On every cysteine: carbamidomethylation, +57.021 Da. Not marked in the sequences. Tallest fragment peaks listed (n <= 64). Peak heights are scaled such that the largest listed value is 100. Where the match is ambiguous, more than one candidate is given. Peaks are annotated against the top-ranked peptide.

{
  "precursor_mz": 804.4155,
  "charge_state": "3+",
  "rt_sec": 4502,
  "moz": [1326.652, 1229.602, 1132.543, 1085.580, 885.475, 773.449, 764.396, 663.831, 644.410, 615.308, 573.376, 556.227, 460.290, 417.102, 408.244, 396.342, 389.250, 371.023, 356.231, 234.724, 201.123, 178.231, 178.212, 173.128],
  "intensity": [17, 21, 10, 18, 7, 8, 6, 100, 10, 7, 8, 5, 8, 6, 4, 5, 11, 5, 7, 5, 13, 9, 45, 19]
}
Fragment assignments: y3 = 389.250; y4 = 460.290; y5 = 573.376; y6 = 644.410; y7 = 773.449; y10 = 1132.543; y11 = 1229.602; y11(2+) = 615.308; y12 = 1326.652; y12(2+) = 663.831; b2 = 201.123; b9 = 1085.580; y8-NH3 = 885.475; a2 = 173.128; internal LK[+114.0429] = 356.231
First choice: TVLK[+114.0429]LASEEPPDDEEALATIR (0.90)
Mods: a diglycine remnant of ubiquitin on K4 | Elemental formula: C103H171N27O39 | Calculated monoisotopic mass: 2410.2227 Da | Explained intensity: 75% | Backbone bonds with an ion: 9 of 20 | Source protein: Ataxin-10 (ATXN10, Q9UBB4) | Residues: 285-305

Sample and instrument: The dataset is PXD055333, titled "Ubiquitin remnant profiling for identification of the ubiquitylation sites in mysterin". Source species: Homo sapiens. Experimental condition: strain: HEK293T; material: cells; genotype: mysterin RZ finger mutant (H4509A) overexpression; extract: K-ε-GG ubiquitin remnant peptide enrichment. Protease used: trypsin. Instrument: Orbitrap Fusion Lumos; fragmentation: HCD.